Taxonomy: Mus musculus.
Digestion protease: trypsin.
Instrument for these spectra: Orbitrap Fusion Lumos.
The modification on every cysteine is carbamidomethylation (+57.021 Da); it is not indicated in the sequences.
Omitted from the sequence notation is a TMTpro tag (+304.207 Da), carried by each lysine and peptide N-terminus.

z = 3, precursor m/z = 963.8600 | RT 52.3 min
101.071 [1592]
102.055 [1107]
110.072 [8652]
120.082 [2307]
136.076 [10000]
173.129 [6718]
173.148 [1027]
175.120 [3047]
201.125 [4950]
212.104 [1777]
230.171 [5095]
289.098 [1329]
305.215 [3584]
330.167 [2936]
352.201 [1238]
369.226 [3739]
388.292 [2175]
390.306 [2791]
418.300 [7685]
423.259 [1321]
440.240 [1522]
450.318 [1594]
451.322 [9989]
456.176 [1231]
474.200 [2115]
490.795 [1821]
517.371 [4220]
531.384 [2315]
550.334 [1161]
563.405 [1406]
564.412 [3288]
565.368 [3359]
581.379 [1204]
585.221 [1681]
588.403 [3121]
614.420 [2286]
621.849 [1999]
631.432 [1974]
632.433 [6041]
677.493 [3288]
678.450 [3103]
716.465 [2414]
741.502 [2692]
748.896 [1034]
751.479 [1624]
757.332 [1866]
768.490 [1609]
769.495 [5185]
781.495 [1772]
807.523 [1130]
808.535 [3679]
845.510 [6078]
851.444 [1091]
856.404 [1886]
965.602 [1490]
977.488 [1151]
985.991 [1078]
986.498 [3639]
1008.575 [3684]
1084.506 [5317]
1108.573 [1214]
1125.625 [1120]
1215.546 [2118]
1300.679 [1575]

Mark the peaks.
451.322 y1, 565.368 y2, 678.450 y3, 965.602 y6, 1125.625 y7, 418.300 b1, 517.371 b2, 588.403 b3, 716.465 b4, 845.510 b5, 1008.575 b6, 1300.679 b8, 851.444 y12-17^2+, 390.306 a1, 456.176 int(EYY), 585.221 int(EYYE), 101.071 immonium Q, 102.055 immonium E, 110.072 immonium H, 136.076 immonium Y, 305.215 intact tag

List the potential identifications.
  LVAQEYYEVLDHCSSILNK [strong, 90%]

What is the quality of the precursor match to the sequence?
Computed m/z 963.8486, giving +11.8 ppm error.

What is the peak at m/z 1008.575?
The peak at m/z 1008.575 is assigned to b6, which represents the first 6 residues (LVAQEY), charge 1+.

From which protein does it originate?
AH receptor-interacting protein (Aip, O08915), residues 242 to 260.